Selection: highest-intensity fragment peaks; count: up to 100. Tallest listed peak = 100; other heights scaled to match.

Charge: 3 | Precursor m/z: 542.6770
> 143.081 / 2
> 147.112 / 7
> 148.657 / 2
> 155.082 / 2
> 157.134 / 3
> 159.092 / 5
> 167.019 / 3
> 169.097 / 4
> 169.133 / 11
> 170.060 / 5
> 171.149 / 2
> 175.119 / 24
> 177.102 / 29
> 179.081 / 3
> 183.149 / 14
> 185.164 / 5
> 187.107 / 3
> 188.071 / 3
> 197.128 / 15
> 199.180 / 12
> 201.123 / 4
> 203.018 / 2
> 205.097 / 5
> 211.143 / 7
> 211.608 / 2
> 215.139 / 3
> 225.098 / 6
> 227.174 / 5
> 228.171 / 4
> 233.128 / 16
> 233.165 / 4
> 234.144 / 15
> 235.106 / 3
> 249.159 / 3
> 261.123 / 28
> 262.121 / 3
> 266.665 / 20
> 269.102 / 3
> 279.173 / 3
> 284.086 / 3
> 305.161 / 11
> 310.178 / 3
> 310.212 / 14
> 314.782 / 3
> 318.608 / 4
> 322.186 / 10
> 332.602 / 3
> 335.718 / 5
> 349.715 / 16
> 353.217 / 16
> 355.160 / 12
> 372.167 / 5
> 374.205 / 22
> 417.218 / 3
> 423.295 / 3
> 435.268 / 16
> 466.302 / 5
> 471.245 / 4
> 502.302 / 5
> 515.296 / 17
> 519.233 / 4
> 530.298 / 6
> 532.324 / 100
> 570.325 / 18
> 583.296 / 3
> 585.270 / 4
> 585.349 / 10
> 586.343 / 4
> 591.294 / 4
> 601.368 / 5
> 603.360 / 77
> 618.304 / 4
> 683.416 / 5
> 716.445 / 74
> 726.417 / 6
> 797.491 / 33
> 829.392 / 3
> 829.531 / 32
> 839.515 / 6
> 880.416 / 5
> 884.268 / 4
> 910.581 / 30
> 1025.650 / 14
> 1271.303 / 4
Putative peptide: VKPYLPVIIAPLFR
Conf.: very strong, 99%
Alternatives: none close
Mods: none | Elemental formula: C82H132N18O16 | Theoretical neutral mass: 1625.0069 Da | Error: +1.4 ppm | Share of listed intensity explained: 70% | Backbone bonds with an ion: 10 of 13 | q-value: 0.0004 | Taxon: Rattus norvegicus | Measured neutral mass: 1625.009 Da
Annotation: [(169.097, "internal AP"), (169.133, "internal PV-CO"), (175.119, "y1"), (197.128, "internal PV"), (199.180, "internal II-CO"), (211.143, "b2-NH3"), (227.174, "internal II"), (228.171, "b2"), (233.128, "internal PY-CO"), (261.123, "internal PY"), (266.665, "y4^2"), (305.161, "y2-NH3"), (310.212, "internal LPV"), (322.186, "y2"), (349.715, "b6^2"), (374.205, "internal PYL"), (423.295, "internal LPVI"), (435.268, "y3"), (502.302, "internal KPYL"), (515.296, "y4-NH3"), (532.324, "y4"), (570.325, "internal PYLPV"), (601.368, "b5"), (603.360, "y5"), (683.416, "internal PYLPVI"), (716.445, "y6"), (797.491, "b7"), (829.531, "y7"), (910.581, "b8"), (1025.650, "y9")]

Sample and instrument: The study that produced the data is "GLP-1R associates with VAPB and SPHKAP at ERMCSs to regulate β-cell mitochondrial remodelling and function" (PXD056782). Sample species: Rattus norvegicus. Sample details: material: beta cell line (insulinoma cells); extract: anti-FLAG co-immunoprecipitate, on-bead tryptic digest. Protease used: trypsin. MS2 spectra: HCD, acquired on Q Exactive.